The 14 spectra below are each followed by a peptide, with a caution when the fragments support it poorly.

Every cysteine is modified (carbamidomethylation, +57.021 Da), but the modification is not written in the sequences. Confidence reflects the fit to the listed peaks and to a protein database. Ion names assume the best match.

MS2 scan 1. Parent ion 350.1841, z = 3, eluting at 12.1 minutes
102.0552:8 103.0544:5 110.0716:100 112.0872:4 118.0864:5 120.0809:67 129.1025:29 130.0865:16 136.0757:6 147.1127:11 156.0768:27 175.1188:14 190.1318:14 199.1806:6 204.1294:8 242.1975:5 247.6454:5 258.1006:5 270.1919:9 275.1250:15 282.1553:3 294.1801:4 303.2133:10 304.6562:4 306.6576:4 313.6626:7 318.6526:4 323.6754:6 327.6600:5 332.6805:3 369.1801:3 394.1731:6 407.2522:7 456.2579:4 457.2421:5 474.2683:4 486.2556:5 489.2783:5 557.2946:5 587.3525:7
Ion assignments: immonium H (110.0716), immonium R-17 (112.0872), immonium F (120.0809), y1-18 (129.1025), y1-17 (130.0865), y1 (147.1127), b3^2+ (204.1294), a2 (242.1975), b4^2+ (247.6454), b2 (270.1919), y2 (294.1801), b5-18^2+ (318.6526), b5^2+ (327.6600), b6-18^2+ (369.1801), b3 (407.2522)
Candidates, best first:
1) RLHSCTFK [firm]

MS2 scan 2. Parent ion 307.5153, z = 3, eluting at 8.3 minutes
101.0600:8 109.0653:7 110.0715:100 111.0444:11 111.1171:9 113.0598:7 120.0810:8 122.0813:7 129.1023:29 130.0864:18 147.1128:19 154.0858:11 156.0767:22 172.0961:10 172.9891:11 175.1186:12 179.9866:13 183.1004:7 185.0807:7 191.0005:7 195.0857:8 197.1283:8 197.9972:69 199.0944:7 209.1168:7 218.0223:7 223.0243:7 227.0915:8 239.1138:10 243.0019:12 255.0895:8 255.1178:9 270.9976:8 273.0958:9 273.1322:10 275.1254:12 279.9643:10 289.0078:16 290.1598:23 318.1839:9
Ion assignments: immonium H (110.0715), y1-18 (129.1023), y1-17 (130.0864), y1 (147.1128), y5^2+ (318.1839)
Candidates, best first:
1) IATHTHIK [good]

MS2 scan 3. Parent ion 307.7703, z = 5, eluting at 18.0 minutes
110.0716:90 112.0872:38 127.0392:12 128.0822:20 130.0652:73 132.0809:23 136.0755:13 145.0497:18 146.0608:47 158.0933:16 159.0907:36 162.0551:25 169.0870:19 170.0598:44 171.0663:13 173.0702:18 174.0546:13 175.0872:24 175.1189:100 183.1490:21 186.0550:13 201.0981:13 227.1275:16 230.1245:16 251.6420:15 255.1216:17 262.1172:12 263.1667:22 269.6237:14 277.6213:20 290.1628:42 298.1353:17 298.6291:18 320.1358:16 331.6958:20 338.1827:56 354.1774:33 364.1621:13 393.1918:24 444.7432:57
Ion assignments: immonium H (110.0716), immonium R-17 (112.0872), y1-17 (158.0933), y1 (175.1189), y4^2+ (263.1667), y5^2+ (331.6958), int(PEH) (364.1621), y7^2+ (444.7432)
Candidates, best first:
1) VEAHPIPEHPRPR [good]

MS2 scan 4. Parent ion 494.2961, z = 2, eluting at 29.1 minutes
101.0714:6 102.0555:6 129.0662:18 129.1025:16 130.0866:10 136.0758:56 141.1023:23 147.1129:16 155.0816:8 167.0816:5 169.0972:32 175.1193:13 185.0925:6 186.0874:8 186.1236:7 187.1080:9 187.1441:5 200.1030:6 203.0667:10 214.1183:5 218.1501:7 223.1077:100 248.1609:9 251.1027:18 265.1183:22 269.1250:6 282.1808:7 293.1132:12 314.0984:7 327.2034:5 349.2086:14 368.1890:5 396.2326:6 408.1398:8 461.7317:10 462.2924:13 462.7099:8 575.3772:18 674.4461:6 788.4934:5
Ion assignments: a2 (101.0714), b2 (129.0662), y1-18 (129.1025), y1-17 (130.0866), y1 (147.1129), b3 (200.1030), y2 (248.1609), int(NVI) (327.2034), y3 (349.2086), y4 (462.2924), y5 (575.3772), y6 (674.4461), y7 (788.4934)
Candidates, best first:
1) AGANVILTTK [firm]

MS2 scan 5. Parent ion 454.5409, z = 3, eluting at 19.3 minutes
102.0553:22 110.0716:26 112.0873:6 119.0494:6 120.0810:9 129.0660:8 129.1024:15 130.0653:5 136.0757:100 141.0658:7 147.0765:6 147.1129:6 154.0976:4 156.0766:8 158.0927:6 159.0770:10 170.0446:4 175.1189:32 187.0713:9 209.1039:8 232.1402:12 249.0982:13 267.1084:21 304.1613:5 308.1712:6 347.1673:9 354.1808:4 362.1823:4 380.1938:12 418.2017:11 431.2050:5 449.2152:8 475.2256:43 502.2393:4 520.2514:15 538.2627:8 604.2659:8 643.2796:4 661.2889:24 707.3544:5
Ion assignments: a1 (102.0553), immonium H (110.0716), immonium R-17 (112.0873), immonium Y (136.0757), int(SA-18) (141.0658), y1-17 (158.0927), int(SA) (159.0770), y1 (175.1189), int(GE) (187.0713), b2-18 (249.0982), b2 (267.1084), y2 (304.1613), b3-18 (362.1823), b3 (380.1938), y3 (418.2017), b4-18 (449.2152), y4 (475.2256), b5-18 (520.2514), b5 (538.2627), y5 (604.2659), y6-18 (643.2796), y6 (661.2889)
Candidates, best first:
1) EHISAYGEGNER [firm]

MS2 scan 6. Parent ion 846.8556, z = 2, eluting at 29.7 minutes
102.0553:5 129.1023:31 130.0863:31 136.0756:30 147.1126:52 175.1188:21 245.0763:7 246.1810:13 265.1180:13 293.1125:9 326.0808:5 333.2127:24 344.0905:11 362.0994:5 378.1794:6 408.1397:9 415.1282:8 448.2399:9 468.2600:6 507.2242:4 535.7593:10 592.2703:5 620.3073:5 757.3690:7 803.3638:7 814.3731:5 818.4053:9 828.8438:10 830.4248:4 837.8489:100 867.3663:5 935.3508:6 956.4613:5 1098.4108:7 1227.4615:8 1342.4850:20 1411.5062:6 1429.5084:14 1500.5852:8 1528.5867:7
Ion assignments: immonium E (102.0553), y1-18 (129.1023), y1-17 (130.0863), immonium Y (136.0756), y1 (147.1126), int(ED) (245.0763), a2 (265.1180), b2 (293.1125), y3 (378.1794), b3 (408.1397), y4 (507.2242), y5 (620.3073), y6 (757.3690), prec-18^2+ (837.8489), y8 (956.4613), b13-18 (1528.5867)
Candidates, best first:
1) YEDEAEAQHLECAK [good]

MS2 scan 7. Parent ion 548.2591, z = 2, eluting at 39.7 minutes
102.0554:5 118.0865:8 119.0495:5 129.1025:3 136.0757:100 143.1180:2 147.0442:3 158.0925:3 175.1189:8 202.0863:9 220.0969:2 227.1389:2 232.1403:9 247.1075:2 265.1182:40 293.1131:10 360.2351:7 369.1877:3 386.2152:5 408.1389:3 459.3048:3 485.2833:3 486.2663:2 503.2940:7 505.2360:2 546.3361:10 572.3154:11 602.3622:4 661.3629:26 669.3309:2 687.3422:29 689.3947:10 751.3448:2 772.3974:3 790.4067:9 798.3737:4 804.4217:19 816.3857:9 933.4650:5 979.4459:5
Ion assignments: y1-17 (158.0925), y1 (175.1189), y2 (232.1403), y6-64 (572.3154), y7-64 (687.3422), y7 (751.3448)
Candidates, best first:
1) SSGIDM(+15.99)SIGGR [good]

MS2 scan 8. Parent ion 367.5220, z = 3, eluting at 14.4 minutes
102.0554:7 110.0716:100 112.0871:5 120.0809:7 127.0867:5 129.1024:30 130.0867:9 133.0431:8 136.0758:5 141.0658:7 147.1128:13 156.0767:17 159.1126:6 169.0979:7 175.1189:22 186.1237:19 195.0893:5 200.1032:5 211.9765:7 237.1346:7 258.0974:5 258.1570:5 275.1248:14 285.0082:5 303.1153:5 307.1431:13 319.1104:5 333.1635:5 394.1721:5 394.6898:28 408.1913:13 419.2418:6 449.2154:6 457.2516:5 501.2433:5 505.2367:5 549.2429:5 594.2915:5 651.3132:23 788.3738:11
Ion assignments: immonium H (110.0716), y1-18 (129.1024), y1-17 (130.0867), immonium C(cam) (133.0431), y1 (147.1128), a2 (186.1237), int(HG) (195.0893), int(VH) (237.1346), y2 (307.1431), y7^2+ (394.6898), y3 (408.1913), y9^2+ (501.2433), y6 (651.3132), y7 (788.3738)
Candidates, best first:
1) VNVHGSVTCK [firm]

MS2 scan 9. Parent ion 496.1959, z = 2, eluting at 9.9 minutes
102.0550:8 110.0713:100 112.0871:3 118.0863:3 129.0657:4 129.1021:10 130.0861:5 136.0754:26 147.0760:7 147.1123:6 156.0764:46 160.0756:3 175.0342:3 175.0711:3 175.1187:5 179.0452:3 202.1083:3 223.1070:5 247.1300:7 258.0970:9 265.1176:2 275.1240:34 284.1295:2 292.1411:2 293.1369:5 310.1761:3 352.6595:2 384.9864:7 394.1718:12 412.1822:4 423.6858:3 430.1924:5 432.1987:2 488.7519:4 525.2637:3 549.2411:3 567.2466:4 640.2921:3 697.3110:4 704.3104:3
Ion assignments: y1-18 (129.1021), y1-17 (130.0861), immonium Y (136.0754), y1 (147.1123), y2 (310.1761), y5 (525.2637), y6 (640.2921), y7 (697.3110)
Candidates, best first:
1) M(+15.99)M(+15.99)GDSGAYK [good]

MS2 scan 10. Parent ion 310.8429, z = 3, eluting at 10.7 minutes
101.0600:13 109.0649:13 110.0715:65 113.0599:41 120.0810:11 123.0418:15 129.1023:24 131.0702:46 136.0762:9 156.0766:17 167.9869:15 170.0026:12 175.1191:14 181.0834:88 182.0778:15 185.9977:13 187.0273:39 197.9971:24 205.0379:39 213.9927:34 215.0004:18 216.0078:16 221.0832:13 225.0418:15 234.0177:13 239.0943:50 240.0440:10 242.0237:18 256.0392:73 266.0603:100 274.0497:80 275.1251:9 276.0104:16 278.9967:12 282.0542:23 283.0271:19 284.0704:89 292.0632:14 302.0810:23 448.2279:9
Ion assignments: b2^2+ (129.1023), y1 (175.1191), y3 (448.2279)
Candidates, best first:
1) KKPESWR [fair]

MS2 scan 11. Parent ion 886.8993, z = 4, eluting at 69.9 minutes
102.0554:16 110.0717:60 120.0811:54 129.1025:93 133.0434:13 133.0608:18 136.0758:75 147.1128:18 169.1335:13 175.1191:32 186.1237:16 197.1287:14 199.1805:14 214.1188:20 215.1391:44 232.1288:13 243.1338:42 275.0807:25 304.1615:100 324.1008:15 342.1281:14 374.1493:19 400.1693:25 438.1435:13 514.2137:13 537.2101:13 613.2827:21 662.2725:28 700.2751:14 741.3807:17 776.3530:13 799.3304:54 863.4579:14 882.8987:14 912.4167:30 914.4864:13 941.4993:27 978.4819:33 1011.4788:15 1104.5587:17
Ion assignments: a1 (102.0554), immonium H (110.0717), immonium F (120.0811), y1 (175.1191), a2 (215.1391), b2 (243.1338), y2 (304.1615), y6^2+ (400.1693), y5 (662.2725), y6 (799.3304), y7 (912.4167), y8 (1011.4788)
Candidates, best first:
1) ELVSSHFDSGRPTDEEGVEDAFEVLHENDER [tentative]

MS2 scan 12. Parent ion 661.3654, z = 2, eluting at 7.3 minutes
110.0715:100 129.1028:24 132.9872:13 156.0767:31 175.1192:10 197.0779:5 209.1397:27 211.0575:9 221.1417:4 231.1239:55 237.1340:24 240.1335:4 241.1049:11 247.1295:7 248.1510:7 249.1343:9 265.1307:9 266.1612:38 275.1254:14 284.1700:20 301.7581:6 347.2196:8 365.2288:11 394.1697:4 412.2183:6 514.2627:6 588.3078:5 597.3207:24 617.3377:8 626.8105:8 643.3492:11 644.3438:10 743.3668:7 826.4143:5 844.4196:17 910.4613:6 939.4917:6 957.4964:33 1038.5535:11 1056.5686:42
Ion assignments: immonium H (110.0715), y1-18 (129.1028), int(HV-28) (209.1397), int(HV) (237.1340), b2-18 (248.1510), b2-17 (249.1343), b2 (266.1612), y2 (284.1700), b3-18 (347.2196), b3 (365.2288), y4 (514.2627), b10^2+ (588.3078), y10^2+ (597.3207), y6 (743.3668), y7-18 (826.4143), y7 (844.4196), y8-18 (939.4917), y8 (957.4964), b9 (1038.5535), y9 (1056.5686)
Candidates, best first:
1) KHVITTQTEHK [firm]

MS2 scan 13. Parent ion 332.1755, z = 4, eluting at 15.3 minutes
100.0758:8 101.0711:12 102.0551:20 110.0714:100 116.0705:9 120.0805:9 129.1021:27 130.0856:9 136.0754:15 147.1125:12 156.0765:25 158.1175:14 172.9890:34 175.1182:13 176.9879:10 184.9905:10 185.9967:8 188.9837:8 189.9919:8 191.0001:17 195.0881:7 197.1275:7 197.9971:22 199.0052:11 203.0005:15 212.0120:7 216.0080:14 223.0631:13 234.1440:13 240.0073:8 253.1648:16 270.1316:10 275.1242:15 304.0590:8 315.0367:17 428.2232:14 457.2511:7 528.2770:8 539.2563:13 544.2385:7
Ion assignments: immonium Q (101.0711), immonium E (102.0551), immonium H (110.0714), y1-18 (129.1021), y1-17 (130.0856), y1 (147.1125), y2 (234.1440), b2-17 (253.1648), y5-17^2+ (270.1316), y4 (428.2232), b4 (528.2770), y5-17 (539.2563), int(REEE) (544.2385)
Candidates, best first:
1) LREEELQGHSK [good]

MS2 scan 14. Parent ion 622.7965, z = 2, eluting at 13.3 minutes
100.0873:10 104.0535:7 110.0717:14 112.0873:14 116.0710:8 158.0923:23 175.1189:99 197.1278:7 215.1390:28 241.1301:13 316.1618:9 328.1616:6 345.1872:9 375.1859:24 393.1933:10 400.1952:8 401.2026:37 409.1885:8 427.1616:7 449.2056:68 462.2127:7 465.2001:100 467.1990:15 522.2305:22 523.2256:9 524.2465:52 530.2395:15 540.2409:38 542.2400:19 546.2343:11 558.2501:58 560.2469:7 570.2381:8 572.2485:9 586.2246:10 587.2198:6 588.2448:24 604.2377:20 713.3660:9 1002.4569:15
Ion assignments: immonium H (110.0717), immonium R-17 (112.0873), y1-17 (158.0923), y1 (175.1189), a2 (215.1390), y8-18^2+ (449.2056), y6 (713.3660), y9 (1002.4569)
Candidates, best first:
1) ELSSDSSQHVR [good]

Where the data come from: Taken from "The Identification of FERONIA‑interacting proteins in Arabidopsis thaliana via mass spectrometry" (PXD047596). Sample organism: Arabidopsis thaliana. Digestion: trypsin. Note that the data were acquired on Q Exactive HF-X with HCD fragmentation.